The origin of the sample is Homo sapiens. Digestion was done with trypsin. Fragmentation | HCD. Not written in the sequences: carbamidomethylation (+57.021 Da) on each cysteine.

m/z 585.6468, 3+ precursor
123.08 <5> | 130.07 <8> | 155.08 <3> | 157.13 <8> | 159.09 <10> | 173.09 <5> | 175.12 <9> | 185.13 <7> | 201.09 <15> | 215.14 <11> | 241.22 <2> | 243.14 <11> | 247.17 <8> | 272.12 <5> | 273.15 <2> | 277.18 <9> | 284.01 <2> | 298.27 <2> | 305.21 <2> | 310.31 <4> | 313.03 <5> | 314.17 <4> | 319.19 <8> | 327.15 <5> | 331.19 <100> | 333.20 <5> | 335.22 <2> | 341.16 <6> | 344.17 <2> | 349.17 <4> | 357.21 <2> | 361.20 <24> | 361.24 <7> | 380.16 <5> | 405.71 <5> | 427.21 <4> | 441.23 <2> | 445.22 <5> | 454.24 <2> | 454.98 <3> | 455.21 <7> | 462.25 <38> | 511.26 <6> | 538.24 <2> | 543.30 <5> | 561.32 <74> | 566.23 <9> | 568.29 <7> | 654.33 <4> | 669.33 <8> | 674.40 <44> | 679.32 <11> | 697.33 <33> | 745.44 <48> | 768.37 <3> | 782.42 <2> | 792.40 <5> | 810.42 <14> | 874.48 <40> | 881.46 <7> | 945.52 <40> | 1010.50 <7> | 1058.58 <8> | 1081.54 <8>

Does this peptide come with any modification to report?
No modification to report.

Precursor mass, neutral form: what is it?
1753.919 Da, calculated as (m/z − 1.00728) × 3.

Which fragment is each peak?
175.12 -> y1 | 361.20 -> y2 | 462.25 -> y3 | 561.32 -> y4 | 674.40 -> y5 | 745.44 -> y6 | 874.48 -> y7 | 945.52 -> y8 | 243.14 -> b2 | 511.26 -> b6 | 697.33 -> b7 | 810.42 -> b8 | 881.46 -> b9 | 1010.50 -> b10 | 1081.54 -> b11 | 344.17 -> y2-NH3 | 445.22 -> y3-NH3 | 543.30 -> y4-H2O | 679.32 -> b7-H2O | 792.40 -> b8-H2O | 215.14 -> a2 | 669.33 -> a7 | 782.42 -> a8 | 155.08 -> internal GP | 157.13 -> internal LA-CO | 173.09 -> internal AE-CO | 185.13 -> internal LA | 201.09 -> internal AE | 272.12 -> internal AEA | 314.17 -> internal LAE | 341.16 -> internal PGW | 454.24 -> internal PGWL | 654.33 -> internal PGWLAE | 159.09 -> W immonium

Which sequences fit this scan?
LEGGPGWLAEAIVTWR
Reliability: near certain, 99%

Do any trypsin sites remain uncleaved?
Zero.

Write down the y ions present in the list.
y1, y2, y3, y4, y5, y6, y7 and y8.

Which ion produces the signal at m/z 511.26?
The signal at m/z 511.26 corresponds to b6, namely the first 6 residues (LEGGPG), charge 1+.